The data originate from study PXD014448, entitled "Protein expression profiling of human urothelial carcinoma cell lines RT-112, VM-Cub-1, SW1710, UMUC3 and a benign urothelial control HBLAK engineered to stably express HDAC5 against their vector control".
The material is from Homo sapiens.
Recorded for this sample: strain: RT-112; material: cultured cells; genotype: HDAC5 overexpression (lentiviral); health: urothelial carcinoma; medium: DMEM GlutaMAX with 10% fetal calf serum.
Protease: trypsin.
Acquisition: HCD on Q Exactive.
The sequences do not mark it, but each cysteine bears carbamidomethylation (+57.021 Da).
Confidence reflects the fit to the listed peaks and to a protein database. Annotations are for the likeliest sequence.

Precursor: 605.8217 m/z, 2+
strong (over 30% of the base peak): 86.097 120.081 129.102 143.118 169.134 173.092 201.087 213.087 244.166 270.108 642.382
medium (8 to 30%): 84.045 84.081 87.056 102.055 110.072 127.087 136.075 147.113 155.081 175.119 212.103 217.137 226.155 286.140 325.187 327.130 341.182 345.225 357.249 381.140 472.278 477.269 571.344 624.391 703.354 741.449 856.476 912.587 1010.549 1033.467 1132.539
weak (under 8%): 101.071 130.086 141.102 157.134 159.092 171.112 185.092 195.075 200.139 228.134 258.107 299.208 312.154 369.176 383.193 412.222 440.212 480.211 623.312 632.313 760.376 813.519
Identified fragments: imm. E-H2O = 84.045, imm. K-NH3 = 84.081, imm. L/I = 86.097, imm. E = 102.055, y1-H2O = 129.102, y1-NH3 = 130.086, y1 = 147.113, a2 = 173.092, b2 = 201.087, y2-H2O = 226.155, y2 = 244.166, b3 = 258.107, internal GPD = 270.108, internal DVA = 286.140, internal PDV = 312.154, y3 = 357.249, internal GPDV = 369.176, internal PDVA = 383.193, y4 = 472.278, y9^2+ = 477.269, y5 = 571.344, y6 = 642.382, y7 = 741.449, y8 = 856.476, y10 = 1010.549
ID: AEGPDVAVDLPK [firm]
PTMs: none | Elemental formula: C53H87N13O19 | Theoretical neutral mass: 1209.6241 Da | Error: +3.9 ppm | Cleavages seen: 10 of 11 | From protein: Neuroblast differentiation-associated protein AHNAK (AHNAK, Q09666) | Position in protein: 3489-3500 | Organism: Homo sapiens | Order not shown by the fragments: A1-E2
Probably mixed in: IMDPNIVGSEHYDVAR, 3+, precursor 605.96. Ions: y1 = 175.119, y3 = 345.225, y5 = 623.312, y6 = 760.376, y9 = 1033.467, y10 = 1132.539